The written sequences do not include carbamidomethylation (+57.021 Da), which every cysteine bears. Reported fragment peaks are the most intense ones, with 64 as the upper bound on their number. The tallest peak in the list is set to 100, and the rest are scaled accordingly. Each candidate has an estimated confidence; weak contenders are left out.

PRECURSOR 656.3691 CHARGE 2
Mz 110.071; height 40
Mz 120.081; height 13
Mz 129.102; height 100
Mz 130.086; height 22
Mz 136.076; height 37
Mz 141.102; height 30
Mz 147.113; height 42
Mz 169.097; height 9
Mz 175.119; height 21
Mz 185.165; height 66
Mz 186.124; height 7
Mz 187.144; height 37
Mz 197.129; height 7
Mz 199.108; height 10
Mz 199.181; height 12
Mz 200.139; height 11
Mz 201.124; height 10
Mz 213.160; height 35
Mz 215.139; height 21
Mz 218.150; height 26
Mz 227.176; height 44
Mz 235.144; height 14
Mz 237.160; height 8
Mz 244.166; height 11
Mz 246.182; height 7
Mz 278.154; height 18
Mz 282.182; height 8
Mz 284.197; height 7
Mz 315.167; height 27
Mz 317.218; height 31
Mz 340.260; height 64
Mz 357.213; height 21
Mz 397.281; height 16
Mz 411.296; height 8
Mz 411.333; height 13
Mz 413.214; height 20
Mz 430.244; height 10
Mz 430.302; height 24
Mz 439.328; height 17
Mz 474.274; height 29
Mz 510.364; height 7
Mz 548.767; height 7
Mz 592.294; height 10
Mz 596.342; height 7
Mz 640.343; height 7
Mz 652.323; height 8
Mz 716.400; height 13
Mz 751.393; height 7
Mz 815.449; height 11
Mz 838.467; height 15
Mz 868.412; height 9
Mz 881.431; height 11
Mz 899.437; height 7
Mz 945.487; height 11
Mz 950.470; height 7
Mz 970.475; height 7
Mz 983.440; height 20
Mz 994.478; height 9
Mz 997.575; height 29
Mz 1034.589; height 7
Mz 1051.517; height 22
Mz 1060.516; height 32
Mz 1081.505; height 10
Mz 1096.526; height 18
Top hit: KADPAIIEPVMK
ID confidence: 99%
PTMs: none
Chemical formula: C59H102N14O17S
Precursor error: -2.4 ppm
Cleavages seen: 6 of 11
Precursor neutral mass: 1310.724 Da
Termini: one end was not made by the enzyme
Stretches of unproven order: K1-A2, P4-I6, I7-E8, P9-V10
Peaks accounted for:
129.102  y1-H2O
130.086  y1-NH3
147.113  y1
200.139  b2
278.154  y2
315.167  b3
474.274  y4
596.342  b6
716.400  y6
838.467  b8
997.575  y9
1034.589  b10

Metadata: The digest was prepared with trypsin. Fragmentation by HCD; spectra measured on Orbitrap Exploris 480.